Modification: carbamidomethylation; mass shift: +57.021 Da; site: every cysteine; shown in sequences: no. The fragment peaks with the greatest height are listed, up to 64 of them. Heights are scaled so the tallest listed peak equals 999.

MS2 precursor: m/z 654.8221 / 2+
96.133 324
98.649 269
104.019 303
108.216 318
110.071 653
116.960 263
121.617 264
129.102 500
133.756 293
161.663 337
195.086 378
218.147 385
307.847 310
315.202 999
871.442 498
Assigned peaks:
218.147 y2 +AK
315.202 y3 +P
871.442 y8
195.086 b2 +HG
129.102 y1-H2O
110.071 imm(H)
Candidate: HGDKGPECLPAK - probable
Molecular formula: C55H89N17O18S
Error: +0.3 ppm
Matched intensity: 56%
Bond coverage: 4 of 11
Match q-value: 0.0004
From protein: Oleate hydratase (ASPBRDRAFT_133809, A0A1L9U9A2)
Measured neutral mass: 1307.630 Da
Residues the ladder does not order: H1-G2, D3-K4, G5-L9, A11-K12

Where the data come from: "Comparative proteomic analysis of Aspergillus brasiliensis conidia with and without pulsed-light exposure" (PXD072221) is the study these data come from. Material from Aspergillus brasiliensis CBS 101740 was analysed. The enzyme used for digestion was trypsin. Acquisition was done on Q Exactive HF.